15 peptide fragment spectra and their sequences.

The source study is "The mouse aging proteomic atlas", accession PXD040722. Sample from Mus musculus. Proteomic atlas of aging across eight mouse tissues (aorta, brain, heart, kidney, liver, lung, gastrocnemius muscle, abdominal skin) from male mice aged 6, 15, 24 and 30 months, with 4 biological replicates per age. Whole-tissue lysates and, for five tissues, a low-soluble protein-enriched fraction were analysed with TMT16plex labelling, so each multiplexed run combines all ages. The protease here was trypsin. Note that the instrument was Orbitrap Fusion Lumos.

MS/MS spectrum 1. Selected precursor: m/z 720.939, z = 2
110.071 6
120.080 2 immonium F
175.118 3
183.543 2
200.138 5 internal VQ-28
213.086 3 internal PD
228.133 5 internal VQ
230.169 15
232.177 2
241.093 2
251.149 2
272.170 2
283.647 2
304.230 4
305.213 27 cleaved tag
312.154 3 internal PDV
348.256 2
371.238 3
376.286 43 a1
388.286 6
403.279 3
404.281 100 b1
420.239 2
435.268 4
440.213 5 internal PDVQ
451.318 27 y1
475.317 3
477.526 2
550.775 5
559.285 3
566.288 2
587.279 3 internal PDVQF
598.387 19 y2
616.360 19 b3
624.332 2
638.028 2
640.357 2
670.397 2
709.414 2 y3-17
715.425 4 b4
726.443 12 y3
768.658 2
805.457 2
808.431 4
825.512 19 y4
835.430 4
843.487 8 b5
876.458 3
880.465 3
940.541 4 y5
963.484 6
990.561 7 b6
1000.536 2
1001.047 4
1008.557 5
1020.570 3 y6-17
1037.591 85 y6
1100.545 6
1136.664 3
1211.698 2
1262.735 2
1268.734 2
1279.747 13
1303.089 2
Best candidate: (tmtpro)-VPDVQFK(tmtpro), firm
PTMs: a TMTpro tag on the N-terminus and a TMTpro tag on K7; Formula: C55[13C]14H111N11[15N]4O17; Calculated mass: 1439.8633 Da

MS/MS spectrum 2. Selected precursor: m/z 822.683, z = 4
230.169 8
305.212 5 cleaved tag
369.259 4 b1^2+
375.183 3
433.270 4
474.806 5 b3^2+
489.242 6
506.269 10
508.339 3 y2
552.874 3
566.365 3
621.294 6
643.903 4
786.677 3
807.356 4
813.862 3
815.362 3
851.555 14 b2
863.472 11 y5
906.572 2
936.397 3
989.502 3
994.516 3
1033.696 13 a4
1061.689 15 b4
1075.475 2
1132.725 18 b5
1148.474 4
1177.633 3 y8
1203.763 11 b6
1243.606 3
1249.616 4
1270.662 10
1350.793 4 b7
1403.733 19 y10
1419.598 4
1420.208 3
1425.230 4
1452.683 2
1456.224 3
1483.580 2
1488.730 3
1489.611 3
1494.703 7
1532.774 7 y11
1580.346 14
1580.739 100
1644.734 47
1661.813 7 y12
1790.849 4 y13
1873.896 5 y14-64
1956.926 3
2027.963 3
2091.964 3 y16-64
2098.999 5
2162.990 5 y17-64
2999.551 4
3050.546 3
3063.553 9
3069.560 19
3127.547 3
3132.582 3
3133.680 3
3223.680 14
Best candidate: (tmtpro)-K(tmtpro)NPLAAM(ox)M(ox)EEEPESARPEEGK(tmtpro), firm
PTMs: a TMTpro tag on the N-terminus, a TMTpro tag on K1, oxidation on M7, oxidation on M8 and a TMTpro tag on K21; Formula: C121[13C]21H234N30[15N]6O47S2; Calculated mass: 3286.6995 Da

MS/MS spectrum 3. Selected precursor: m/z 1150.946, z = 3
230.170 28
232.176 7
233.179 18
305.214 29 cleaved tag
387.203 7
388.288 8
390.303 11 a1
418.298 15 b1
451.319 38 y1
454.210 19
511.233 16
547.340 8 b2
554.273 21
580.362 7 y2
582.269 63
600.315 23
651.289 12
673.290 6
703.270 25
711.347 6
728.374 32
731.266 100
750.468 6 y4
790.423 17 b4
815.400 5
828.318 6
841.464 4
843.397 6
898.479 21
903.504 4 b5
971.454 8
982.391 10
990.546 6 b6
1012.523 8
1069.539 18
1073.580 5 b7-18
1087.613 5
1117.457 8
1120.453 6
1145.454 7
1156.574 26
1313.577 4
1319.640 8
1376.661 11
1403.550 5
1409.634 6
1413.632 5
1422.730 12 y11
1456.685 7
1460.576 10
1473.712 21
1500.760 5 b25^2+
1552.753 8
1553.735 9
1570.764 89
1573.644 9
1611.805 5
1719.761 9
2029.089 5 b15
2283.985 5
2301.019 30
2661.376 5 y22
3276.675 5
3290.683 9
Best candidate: (tmtpro)-LEQDLSTIQSIQRPDAEGASEQGLEK(tmtpro), good
PTMs: a TMTpro tag on the N-terminus and a TMTpro tag on K26; Formula: C134[13C]14H246N36[15N]4O53; Calculated mass: 3449.8135 Da

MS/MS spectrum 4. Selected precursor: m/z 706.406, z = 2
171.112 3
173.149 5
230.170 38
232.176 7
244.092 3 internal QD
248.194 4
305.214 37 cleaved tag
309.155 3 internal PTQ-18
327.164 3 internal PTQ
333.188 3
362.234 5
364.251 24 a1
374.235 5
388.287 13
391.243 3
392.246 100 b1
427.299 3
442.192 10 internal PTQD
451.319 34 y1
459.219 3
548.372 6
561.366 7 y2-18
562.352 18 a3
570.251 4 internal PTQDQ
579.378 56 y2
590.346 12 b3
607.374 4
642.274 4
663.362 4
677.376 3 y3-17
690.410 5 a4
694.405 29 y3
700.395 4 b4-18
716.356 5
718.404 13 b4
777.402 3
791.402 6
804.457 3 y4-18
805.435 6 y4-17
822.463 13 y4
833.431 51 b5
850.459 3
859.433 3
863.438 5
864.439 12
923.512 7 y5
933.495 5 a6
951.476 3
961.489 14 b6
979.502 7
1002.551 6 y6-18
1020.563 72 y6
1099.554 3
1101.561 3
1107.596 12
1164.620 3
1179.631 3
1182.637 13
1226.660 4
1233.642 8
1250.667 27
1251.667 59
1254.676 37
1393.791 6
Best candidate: (tmtpro)-SPTQDQK(tmtpro), firm
PTMs: a TMTpro tag on the N-terminus and a TMTpro tag on K7; Formula: C48[13C]14H104N12[15N]4O20; Calculated mass: 1410.7964 Da

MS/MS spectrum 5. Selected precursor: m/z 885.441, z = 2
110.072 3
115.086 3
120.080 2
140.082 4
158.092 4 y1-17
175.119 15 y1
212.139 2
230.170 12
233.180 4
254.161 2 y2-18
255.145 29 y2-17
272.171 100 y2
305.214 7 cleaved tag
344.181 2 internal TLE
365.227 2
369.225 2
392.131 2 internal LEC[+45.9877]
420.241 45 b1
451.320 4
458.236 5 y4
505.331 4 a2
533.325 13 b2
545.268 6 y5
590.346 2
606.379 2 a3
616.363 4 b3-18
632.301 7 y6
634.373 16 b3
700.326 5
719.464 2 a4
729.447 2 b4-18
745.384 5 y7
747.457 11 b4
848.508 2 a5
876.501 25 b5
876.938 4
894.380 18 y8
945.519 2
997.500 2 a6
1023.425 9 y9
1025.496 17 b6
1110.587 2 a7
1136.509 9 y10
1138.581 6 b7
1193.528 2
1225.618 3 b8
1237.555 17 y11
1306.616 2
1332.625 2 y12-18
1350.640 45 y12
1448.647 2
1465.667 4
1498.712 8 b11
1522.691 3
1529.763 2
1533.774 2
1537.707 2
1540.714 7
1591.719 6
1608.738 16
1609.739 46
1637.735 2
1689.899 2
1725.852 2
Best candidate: [+304.2071]-DITLEC[+45.9877]ISSGEPR, good

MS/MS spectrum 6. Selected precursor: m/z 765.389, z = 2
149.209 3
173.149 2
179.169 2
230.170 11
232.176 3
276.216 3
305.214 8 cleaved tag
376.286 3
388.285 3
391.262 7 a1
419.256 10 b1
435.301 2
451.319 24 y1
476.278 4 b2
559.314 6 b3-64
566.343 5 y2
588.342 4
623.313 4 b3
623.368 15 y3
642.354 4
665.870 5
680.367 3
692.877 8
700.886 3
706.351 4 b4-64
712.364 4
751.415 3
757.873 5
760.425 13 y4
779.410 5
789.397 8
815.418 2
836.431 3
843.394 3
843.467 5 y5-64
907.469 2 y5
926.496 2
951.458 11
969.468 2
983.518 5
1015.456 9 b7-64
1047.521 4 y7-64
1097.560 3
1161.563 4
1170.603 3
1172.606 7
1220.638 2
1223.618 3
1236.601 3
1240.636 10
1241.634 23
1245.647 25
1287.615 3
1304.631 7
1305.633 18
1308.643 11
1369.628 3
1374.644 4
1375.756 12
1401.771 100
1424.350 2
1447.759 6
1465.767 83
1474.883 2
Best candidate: (tmtpro)-NGM(ox)M(ox)HGDK(tmtpro), good
PTMs: a TMTpro tag on the N-terminus, oxidation on M3, oxidation on M4 and a TMTpro tag on K8; Formula: C50[13C]14H106N14[15N]4O20S2; Calculated mass: 1528.7623 Da

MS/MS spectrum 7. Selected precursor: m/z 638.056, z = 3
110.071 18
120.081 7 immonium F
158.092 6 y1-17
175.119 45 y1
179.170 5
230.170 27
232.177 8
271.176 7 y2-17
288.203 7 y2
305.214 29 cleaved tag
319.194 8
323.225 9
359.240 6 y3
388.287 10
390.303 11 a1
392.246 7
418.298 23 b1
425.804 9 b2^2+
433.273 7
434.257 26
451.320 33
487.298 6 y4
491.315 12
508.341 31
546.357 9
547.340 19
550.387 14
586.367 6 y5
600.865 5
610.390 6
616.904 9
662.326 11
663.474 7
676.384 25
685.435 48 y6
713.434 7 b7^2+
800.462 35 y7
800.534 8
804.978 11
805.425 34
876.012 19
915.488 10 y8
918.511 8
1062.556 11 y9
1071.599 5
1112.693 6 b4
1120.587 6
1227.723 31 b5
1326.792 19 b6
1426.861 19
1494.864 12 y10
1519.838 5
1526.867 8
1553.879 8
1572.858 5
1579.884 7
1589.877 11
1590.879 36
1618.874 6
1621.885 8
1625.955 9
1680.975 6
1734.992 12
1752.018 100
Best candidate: (tmtpro)-IK(tmtpro)FDDVVQAIR, firm
PTMs: a TMTpro tag on the N-terminus and a TMTpro tag on K2; Formula: C75[13C]14H148N18[15N]4O23; Calculated mass: 1911.1439 Da

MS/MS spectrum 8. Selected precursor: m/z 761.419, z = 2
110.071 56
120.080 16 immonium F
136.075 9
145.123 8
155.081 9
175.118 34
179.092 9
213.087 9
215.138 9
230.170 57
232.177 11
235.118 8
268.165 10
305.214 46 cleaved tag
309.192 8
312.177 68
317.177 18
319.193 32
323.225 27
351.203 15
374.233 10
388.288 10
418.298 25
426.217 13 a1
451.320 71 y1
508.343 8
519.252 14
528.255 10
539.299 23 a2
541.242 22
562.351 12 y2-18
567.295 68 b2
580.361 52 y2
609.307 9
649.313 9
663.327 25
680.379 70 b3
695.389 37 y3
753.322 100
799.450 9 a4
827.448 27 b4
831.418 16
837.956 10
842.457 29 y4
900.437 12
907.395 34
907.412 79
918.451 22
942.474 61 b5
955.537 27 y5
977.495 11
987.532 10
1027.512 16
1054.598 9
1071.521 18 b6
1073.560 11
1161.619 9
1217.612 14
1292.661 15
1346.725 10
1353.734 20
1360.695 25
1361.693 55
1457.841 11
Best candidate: [+304.2071]-C[+45.9877]ILFDEK[+304.2071], good

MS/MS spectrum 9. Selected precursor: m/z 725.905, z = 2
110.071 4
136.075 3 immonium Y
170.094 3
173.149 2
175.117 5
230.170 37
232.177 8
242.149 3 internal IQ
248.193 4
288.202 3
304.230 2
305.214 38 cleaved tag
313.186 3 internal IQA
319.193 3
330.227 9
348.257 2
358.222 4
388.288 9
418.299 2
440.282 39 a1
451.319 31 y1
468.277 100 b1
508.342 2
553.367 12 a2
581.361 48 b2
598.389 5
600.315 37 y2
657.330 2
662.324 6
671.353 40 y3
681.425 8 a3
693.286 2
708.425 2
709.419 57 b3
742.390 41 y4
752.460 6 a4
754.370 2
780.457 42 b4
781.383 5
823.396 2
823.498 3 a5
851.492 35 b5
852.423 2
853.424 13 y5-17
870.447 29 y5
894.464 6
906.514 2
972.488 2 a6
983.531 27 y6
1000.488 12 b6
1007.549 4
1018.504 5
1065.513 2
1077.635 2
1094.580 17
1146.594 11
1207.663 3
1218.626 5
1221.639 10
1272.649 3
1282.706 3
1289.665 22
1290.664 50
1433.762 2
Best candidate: [+304.2071]-YIQAAC[+45.9877]K[+304.2071], good

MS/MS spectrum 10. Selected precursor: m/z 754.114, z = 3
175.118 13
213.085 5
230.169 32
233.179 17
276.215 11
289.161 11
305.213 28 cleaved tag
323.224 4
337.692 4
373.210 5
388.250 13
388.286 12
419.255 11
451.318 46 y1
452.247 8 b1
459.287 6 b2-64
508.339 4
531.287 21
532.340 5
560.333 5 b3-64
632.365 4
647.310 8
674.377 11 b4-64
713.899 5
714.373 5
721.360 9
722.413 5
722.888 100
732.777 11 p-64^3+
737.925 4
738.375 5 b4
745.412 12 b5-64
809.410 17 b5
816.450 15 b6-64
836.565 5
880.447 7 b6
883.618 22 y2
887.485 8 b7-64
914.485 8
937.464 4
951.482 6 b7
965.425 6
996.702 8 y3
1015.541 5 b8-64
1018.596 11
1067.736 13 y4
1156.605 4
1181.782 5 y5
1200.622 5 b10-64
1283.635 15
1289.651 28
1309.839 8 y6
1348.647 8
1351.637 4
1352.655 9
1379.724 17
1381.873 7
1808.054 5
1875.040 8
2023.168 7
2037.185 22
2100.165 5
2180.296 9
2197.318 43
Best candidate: (tmtpro)-M(ox)ATNAAAQNAIK(tmtpro)K(tmtpro), firm
PTMs: a TMTpro tag on the N-terminus, oxidation on M1, a TMTpro tag on K12 and a TMTpro tag on K13; Formula: C79[13C]21H173N21[15N]6O28S; Calculated mass: 2259.3191 Da

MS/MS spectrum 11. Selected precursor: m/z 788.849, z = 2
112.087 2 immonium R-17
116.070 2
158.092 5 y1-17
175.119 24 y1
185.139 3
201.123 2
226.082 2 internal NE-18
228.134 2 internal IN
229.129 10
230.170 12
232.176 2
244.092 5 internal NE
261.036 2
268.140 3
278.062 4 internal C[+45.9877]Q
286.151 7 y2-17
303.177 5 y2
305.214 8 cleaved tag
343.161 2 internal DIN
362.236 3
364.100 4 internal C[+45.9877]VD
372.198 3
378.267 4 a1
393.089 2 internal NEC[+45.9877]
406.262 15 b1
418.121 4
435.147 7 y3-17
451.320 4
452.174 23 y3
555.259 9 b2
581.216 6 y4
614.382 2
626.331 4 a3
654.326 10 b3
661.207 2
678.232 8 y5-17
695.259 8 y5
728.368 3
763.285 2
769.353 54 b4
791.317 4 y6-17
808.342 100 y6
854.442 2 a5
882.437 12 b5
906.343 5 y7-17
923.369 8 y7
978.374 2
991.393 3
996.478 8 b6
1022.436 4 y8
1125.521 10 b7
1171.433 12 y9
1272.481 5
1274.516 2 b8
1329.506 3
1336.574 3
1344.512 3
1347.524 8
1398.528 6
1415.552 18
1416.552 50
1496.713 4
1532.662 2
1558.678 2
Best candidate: [+304.2071]-TC[+45.9877]VDINEC[+45.9877]QR, good

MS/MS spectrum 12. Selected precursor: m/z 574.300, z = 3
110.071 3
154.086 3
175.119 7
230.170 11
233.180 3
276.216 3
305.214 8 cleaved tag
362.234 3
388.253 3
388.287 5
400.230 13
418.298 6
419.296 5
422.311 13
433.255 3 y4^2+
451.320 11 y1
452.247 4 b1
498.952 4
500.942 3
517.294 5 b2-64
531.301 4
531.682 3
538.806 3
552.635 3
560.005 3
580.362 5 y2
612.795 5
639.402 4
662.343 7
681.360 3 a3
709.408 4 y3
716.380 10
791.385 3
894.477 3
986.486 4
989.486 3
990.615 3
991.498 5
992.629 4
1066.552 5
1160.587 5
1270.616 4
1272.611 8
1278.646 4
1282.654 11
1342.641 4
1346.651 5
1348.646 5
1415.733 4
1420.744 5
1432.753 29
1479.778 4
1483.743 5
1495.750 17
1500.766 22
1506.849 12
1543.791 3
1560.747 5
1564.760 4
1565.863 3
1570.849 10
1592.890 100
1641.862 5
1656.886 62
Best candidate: (tmtpro)-M(ox)EQM(ox)REEK(tmtpro), good
PTMs: a TMTpro tag on the N-terminus, oxidation on M1, oxidation on M4 and a TMTpro tag on K8; Formula: C58[13C]14H123N15[15N]4O24S2; Calculated mass: 1719.8781 Da

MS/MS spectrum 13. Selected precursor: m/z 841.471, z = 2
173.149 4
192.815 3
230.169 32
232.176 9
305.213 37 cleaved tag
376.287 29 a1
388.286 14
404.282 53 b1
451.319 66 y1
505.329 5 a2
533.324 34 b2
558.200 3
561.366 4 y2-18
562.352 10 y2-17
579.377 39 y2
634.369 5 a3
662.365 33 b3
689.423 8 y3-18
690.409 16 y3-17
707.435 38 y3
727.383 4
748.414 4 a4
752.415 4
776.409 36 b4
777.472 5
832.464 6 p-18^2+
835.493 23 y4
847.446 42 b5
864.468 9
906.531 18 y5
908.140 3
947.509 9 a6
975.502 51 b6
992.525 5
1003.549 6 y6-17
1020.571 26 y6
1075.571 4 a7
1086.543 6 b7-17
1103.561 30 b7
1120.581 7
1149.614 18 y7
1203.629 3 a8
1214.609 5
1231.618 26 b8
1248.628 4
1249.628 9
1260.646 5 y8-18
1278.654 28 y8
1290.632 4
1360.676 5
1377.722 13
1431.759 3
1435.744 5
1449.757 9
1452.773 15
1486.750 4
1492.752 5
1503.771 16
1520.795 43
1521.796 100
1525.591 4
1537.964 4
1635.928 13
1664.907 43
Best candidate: (tmtpro)-VEENAQQQK(tmtpro), firm
PTMs: a TMTpro tag on the N-terminus and a TMTpro tag on K9; Formula: C59[13C]14H122N16[15N]4O24; Calculated mass: 1680.9292 Da

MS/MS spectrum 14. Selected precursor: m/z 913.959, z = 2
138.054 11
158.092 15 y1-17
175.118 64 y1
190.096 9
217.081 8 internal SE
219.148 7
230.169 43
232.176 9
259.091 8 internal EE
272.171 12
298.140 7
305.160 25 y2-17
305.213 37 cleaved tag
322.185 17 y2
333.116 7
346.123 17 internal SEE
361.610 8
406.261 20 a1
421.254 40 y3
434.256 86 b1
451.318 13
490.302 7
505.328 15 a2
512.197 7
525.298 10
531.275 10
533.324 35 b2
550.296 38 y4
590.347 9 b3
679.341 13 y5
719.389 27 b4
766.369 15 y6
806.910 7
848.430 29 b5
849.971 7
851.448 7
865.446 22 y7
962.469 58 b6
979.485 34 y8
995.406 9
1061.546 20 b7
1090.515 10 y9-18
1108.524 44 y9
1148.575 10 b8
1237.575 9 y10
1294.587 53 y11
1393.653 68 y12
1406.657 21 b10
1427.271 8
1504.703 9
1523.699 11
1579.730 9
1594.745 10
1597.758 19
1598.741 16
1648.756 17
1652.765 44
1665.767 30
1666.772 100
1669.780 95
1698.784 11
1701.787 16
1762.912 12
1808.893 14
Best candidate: (tmtpro)-EVGEENVSEEVFR, firm
PTMs: a TMTpro tag on the N-terminus; Formula: C72[13C]7H124N18[15N]2O29; Calculated mass: 1825.9019 Da

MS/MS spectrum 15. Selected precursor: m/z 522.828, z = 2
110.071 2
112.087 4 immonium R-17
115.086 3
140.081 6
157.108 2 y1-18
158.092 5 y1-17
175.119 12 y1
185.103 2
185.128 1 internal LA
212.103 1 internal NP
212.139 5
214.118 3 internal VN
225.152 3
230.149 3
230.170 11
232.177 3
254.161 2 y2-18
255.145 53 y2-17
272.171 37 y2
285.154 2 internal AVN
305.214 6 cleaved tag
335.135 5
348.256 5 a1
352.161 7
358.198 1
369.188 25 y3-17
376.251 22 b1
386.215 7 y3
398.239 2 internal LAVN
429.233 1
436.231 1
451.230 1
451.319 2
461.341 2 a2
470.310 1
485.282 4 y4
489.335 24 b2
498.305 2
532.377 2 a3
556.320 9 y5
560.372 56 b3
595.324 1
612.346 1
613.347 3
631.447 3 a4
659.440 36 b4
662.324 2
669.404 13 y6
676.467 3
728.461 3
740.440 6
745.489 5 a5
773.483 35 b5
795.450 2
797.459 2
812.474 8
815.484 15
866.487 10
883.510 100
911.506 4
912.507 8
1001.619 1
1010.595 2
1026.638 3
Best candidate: (tmtpro)-ALAVNPR, firm
PTMs: a TMTpro tag on the N-terminus; Formula: C40[13C]7H82N12[15N]2O12; Calculated mass: 1043.6412 Da